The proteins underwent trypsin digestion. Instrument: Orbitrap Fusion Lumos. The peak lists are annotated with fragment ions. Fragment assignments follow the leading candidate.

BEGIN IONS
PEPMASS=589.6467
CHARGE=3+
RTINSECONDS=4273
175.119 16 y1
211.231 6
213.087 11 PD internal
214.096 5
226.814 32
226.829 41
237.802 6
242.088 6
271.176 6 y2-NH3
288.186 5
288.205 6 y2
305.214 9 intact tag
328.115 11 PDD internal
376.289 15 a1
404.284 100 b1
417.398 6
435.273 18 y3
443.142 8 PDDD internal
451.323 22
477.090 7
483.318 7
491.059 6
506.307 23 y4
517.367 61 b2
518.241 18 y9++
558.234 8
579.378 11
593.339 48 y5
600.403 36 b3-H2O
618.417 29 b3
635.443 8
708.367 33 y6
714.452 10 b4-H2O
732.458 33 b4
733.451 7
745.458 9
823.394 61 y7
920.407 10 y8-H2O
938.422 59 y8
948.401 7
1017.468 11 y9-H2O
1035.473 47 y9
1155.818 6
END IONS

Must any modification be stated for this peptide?
Yes, the peptide bears a TMTpro tag on the N-terminus.

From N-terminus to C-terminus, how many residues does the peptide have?
Length: 13 residues.

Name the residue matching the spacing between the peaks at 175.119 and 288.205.
A residue mass of 113.084, that of leucine or isoleucine (L/I), matches the observed gap of 113.086.

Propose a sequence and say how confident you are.
  (tmtpro)-VLTNPDDDSAFLR 99%

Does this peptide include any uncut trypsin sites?
Missed cleavages: none.

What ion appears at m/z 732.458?
The ion observed at m/z 732.458 is b4. It represents the first 4 residues (VLTN), charge 1+.

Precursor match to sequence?
By calculation the m/z is 589.6463, which means an error of +0.7 ppm.